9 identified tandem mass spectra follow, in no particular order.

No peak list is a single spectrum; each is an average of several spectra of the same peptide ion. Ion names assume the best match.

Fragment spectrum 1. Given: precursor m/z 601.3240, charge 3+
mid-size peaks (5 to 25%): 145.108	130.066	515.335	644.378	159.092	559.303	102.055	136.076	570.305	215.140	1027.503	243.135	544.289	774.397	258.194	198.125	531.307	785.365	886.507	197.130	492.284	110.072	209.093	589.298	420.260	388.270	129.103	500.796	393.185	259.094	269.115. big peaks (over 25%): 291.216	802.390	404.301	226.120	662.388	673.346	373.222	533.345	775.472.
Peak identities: y1 +K[+144.1021] (291.22), y2 +L (404.30), y3 +E (533.35), y4 +E (662.39), y5 +I (775.47), y7++ +PQ (500.80), b1 +[+144.1021]-I (258.19), b2 +D (373.22), b3 +W (559.30), b4 +N (673.35), b5 +E (802.39), b7 +PQ (1027.50), y3-H2O (515.34), y4-H2O (644.38), y6-NH3 (886.51), y7-NH3++ (492.28), b5-NH3 (785.37), a3 (531.31), a5 (774.40), int(PQ-CO) (198.13), int(IE-CO) (215.14), int(PQ) (226.12), int(IE) (243.14), int(EE) (259.09), imm E (102.06), imm W (159.09), intact tag (145.11)
Suggested sequence: [+144.1021]-IDWNEPQIEELK[+144.1021]
Certainty: 99%
Also possible: none in contention
PTMs: an iTRAQ 4-plex tag on the N-terminus and an iTRAQ 4-plex tag on K12
Calculated monoisotopic mass: 1800.9501 Da
Order not fixed by the main ion series: P6-Q7

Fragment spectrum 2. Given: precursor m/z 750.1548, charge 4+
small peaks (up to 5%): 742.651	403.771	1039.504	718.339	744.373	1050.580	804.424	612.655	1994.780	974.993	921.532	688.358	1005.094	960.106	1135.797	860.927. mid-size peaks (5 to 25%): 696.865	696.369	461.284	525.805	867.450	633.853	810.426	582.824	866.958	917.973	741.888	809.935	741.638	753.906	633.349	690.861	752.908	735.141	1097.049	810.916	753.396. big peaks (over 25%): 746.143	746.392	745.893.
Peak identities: y9++ (696.37), y10++ +I (752.91), y11++ +N (809.94), y12++ +N (866.96), b4++ (403.77), b5++ +D (461.28), b6 +E (1050.58), b6++ (525.81), b7++ +N (582.82), b8++ +T (633.35), b14++ (974.99), b15++ +E (1039.50), p-NH3++++ (745.89), b8++ isotope (633.85), y9++ isotope (696.87), p-NH3++++ isotope (746.14), p-NH3++++ 2nd isotope (746.39), y11++ isotope (810.43), y11++ 2nd isotope (810.92), y12++ isotope (867.45)
Suggested sequence: [+144.1021]-K[+144.1021]YLLDENTNNINDIEENNK[+144.1021]K[+144.1021]
Certainty: 99%
Also possible: none in contention
PTMs: an iTRAQ 4-plex tag on the N-terminus, an iTRAQ 4-plex tag on K1, an iTRAQ 4-plex tag on K19 and an iTRAQ 4-plex tag on K20
Calculated monoisotopic mass: 2996.5902 Da
Order not fixed by the main ion series: K1-L4, N12-I14, E16-K20

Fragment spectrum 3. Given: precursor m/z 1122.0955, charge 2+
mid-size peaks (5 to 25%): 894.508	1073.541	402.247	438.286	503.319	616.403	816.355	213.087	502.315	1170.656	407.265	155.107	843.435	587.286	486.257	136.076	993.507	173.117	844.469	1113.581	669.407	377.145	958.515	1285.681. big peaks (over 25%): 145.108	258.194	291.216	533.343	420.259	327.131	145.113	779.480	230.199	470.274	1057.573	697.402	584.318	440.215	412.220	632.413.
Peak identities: y1 +K[+144.1021] (291.22), y2 +E (420.26), y3 +I (533.34), y4 +V (632.41), y5 +F (779.48), y6 +D (894.51), y7 +Y (1057.57), y8 +I (1170.66), y9 +D (1285.68), y15++ (993.51), b1 +[+144.1021]-I (258.19), b3 +PD (470.27), b4 +N (584.32), b5 +L (697.40), b6 +F (844.47), b7 +N (958.52), b8 +D (1073.54), y2-H2O (402.25), a1 (230.20), a5 (669.41), p-NH3++ (1113.58), int(PD) (213.09), int(PDN) (327.13), int(FND) (377.15), int(PDNL) (440.22), int(PDNLF) (587.29), imm Y (136.08), intact tag (145.11)
Suggested sequence: [+144.1021]-IPDNLFNDIYDFVIEK[+144.1021]
Certainty: 99%
Also possible: none in contention
PTMs: an iTRAQ 4-plex tag on the N-terminus and an iTRAQ 4-plex tag on K16
Calculated monoisotopic mass: 2242.1765 Da
Order not fixed by the main ion series: P2-D3

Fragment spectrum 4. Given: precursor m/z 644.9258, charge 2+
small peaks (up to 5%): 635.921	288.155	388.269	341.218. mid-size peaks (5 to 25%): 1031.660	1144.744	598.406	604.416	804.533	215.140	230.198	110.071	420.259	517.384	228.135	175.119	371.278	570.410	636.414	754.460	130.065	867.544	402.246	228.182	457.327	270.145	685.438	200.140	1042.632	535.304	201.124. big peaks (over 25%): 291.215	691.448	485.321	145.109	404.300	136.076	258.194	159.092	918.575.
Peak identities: y1 +K[+144.1021] (291.22), y2 +I (404.30), y3 +L (517.38), y4 +S (604.42), y5 +S (691.45), y6 +I (804.53), y7 +N (918.58), y8 +L (1031.66), b1 +[+144.1021]-L (258.19), b2 +L (371.28), b3 +N (485.32), b4 +I (598.41), b5 +S (685.44), b6-H2O (754.46), b7-H2O (867.54), a1 (230.20), a3 (457.33), a4 (570.41), p-H2O++ (635.92), p-NH3++ (636.41), int(LN-CO) (200.14), int(IS) (201.12), int(LN) (228.14), int(ISS-H2O) (270.15), int(ISS) (288.16), int(LNI) (341.22), intact tag (145.11)
Suggested sequence: [+144.1021]-LLNISSLIK[+144.1021]
Certainty: 99%
Also possible: none in contention
PTMs: an iTRAQ 4-plex tag on the N-terminus and an iTRAQ 4-plex tag on K9
Calculated monoisotopic mass: 1287.8370 Da
Order not fixed by the main ion series: none

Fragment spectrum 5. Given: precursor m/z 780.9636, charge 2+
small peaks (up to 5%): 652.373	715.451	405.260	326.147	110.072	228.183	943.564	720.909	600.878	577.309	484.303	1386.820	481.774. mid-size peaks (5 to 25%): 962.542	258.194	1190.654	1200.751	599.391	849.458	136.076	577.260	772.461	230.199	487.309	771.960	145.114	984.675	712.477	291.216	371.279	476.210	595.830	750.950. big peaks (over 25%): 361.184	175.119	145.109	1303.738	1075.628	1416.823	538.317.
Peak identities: y1 +R (175.12), y3 +GE (361.18), y4 +D (476.21), y5 +T (577.26), y6 +K[+144.1021] (849.46), y7 +L (962.54), y7++ (481.77), y8 +I (1075.63), y8++ (538.32), y9 +D (1190.65), y9++ (595.83), y10 +L (1303.74), y10++ (652.37), b1 +[+144.1021]-I (258.19), b2 +L (371.28), b4 +DI (599.39), b5 +L (712.48), b6 +K[+144.1021] (984.68), b8 +TD (1200.75), b8++ (600.88), b10 +GE (1386.82), a1 (230.20), p-H2O++ (771.96), p-NH3++ (772.46), intact tag (145.11)
Suggested sequence: [+144.1021]-ILDILK[+144.1021]TDGER
Certainty: 99%
Also possible: none in contention
PTMs: an iTRAQ 4-plex tag on the N-terminus and an iTRAQ 4-plex tag on K6
Calculated monoisotopic mass: 1559.9126 Da
Order not fixed by the main ion series: G9-E10

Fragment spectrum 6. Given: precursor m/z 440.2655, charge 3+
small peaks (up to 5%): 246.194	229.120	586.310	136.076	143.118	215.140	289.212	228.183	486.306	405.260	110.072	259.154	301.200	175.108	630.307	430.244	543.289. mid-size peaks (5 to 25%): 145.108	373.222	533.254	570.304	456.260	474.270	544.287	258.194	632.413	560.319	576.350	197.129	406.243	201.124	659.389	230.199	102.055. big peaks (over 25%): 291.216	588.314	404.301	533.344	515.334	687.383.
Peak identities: y1 +K[+144.1021] (291.22), y2 +L (404.30), y3 +E (533.34), y4 +V (632.41), b1 +[+144.1021]-I (258.19), b2 +D (373.22), b3 +T (474.27), b4 +N (588.31), b5 +V (687.38), y3-H2O (515.33), b3-H2O (456.26), b4-H2O (570.30), a1 (230.20), a4 (560.32), a5 (659.39), int(VE-CO) (201.12), int(VE) (229.12), imm E (102.06), intact tag (145.11)
Suggested sequence: [+144.1021]-IDTNVVELK[+144.1021]
Certainty: 99%
Also possible: none in contention
PTMs: an iTRAQ 4-plex tag on the N-terminus and an iTRAQ 4-plex tag on K9
Calculated monoisotopic mass: 1317.7748 Da
Order not fixed by the main ion series: none

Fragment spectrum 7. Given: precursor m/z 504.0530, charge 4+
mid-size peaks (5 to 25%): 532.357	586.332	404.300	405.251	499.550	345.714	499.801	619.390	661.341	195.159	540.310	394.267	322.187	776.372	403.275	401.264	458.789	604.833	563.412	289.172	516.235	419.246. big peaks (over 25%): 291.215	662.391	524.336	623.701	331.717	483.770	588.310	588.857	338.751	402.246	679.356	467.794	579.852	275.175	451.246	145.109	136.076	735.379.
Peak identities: y1 +K[+144.1021] (291.22), y2 +K[+144.1021] (563.41), y3++ +L (338.75), y4++ +E (403.28), y5++ +E (467.79), y6++ +L (524.34), y7++ +E (588.86), y8++ +F (662.39), b2++ +[+144.1021]-K[+144.1021]C[+57.0215] (289.17), b3++ +I (345.71), b4++ +F (419.25), b5++ +E (483.77), b6++ +L (540.31), b7++ +E (604.83), y4-H2O++ (394.27), y5-H2O++ (458.79), y7-H2O++ (579.85), p-H2O++++ (499.55), p-NH3++++ (499.80), intact tag (145.11)
Suggested sequence: [+144.1021]-K[+144.1021]C[+57.0215]IFELEELK[+144.1021]K[+144.1021]
Certainty: 99%
Also possible: none in contention
PTMs: an iTRAQ 4-plex tag on the N-terminus, an iTRAQ 4-plex tag on K1, carbamidomethylation on C2, an iTRAQ 4-plex tag on K10 and an iTRAQ 4-plex tag on K11
Calculated monoisotopic mass: 2012.1827 Da
Order not fixed by the main ion series: K1-C2

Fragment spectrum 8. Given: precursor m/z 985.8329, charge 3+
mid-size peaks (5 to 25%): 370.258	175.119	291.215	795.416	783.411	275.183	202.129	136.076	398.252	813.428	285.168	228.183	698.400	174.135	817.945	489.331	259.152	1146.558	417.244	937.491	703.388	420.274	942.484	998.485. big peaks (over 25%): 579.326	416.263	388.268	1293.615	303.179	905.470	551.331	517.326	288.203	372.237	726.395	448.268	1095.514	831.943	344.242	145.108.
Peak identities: y1 +R (175.12), y2 +L (288.20), y3 +E (417.24), y9 (1095.51), y11 +PT (1293.62), y12++ +K[+144.1021] (783.41), y14++ +PF (905.47), b1 +[+144.1021]-G (202.13), b2 +T (303.18), b3 +I (416.26), b4 +Y (579.33), b5 +F (726.40), b6 +S (813.43), b9 +FGE (1146.56), b12++ +PFK[+144.1021] (831.94), b2-H2O (285.17), b3-H2O (398.25), b6-H2O (795.42), b7-H2O (942.48), a1 (174.14), a2 (275.18), a3 (388.27), a4 (551.33), a5 (698.40), int(K[+144.1021]P) (370.26), int(FK[+144.1021]) (420.27), int(PFK[+144.1021]) (517.33), imm Y (136.08), intact tag (145.11)
Suggested sequence: [+144.1021]-GTIYFSFGEPFK[+144.1021]PTPGMTYEELR
Certainty: 99%
Also possible: none in contention
PTMs: an iTRAQ 4-plex tag on the N-terminus and an iTRAQ 4-plex tag on K12
Calculated monoisotopic mass: 2954.4768 Da
Order not fixed by the main ion series: F7-E9, P10-F11, P13-T14, P15-E20

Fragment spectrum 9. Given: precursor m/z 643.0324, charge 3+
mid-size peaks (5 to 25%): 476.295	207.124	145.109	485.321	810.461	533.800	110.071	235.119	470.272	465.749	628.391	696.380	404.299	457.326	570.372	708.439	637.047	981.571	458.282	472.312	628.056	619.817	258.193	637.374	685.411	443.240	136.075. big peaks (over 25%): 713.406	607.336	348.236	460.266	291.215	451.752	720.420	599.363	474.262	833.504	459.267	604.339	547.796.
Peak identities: y1 +K[+144.1021] (291.22), y2 +G (348.24), y3 +Q (476.30), y4 +M (607.34), y5 +I (720.42), y6 +L (833.50), b1 +[+144.1021]-L (258.19), b3 +NI (485.32), b4 +N (599.36), b5 +N (713.41), b6 +P (810.46), b7++ +H (474.26), b8++ +F (547.80), b9++ +L (604.34), y3-H2O (458.28), y3-NH3 (459.27), b5-NH3 (696.38), b7-NH3++ (465.75), a3 (457.33), a5 (685.41), int(PH-CO) (207.12), int(PH) (235.12), imm H (110.07), intact tag (145.11)
Suggested sequence: [+144.1021]-LNINNPHFLIMQGK[+144.1021]
Certainty: 99%
Also possible: none in contention
PTMs: an iTRAQ 4-plex tag on the N-terminus and an iTRAQ 4-plex tag on K14
Calculated monoisotopic mass: 1926.0753 Da
Order not fixed by the main ion series: N2-I3

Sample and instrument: Sample species: Plasmodium falciparum. The fragments were produced by HCD.